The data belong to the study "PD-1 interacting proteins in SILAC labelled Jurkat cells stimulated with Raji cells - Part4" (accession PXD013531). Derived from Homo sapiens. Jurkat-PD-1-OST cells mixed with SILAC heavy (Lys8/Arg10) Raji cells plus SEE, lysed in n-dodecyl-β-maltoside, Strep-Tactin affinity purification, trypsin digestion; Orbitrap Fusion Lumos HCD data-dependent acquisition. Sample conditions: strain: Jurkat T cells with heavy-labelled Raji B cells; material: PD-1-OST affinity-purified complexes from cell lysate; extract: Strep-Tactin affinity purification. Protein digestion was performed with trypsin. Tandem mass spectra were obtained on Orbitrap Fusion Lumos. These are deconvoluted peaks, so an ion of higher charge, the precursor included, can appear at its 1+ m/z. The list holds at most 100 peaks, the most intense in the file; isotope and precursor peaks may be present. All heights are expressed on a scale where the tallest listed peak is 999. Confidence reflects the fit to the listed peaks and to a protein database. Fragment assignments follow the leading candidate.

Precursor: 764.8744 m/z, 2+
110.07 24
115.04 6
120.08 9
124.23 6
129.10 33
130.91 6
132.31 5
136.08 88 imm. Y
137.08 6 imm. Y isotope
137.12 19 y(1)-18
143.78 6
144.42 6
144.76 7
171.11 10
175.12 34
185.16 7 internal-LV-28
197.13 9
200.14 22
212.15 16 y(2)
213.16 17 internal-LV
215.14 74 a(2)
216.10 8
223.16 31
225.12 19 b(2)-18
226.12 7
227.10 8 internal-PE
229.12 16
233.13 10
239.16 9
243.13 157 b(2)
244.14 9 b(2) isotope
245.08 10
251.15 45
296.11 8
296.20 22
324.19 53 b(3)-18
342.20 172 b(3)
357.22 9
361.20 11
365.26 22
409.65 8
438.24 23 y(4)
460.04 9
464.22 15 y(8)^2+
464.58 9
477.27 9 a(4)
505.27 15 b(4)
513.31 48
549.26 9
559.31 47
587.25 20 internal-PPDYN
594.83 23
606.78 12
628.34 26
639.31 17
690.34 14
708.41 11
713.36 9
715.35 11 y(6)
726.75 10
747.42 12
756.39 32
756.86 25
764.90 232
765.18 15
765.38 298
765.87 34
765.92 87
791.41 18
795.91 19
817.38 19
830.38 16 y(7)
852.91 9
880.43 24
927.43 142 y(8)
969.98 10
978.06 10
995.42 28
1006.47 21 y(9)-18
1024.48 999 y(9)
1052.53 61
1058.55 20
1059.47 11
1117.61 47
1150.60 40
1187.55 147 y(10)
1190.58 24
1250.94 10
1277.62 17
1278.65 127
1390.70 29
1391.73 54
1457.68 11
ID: ELVYPPDYNPEGK(+8) (0.99)
PTMs: a heavy SILAC label on K13 | Elemental formula: C64[13C]6H101N13[15N]2O23 | Precursor mass error: +0.4 ppm | Share of listed intensity explained: 51% | Neutral mass: 1527.734 Da | Order taken from the database: E1-L2, Y8-N9, P10-E11, G12-K13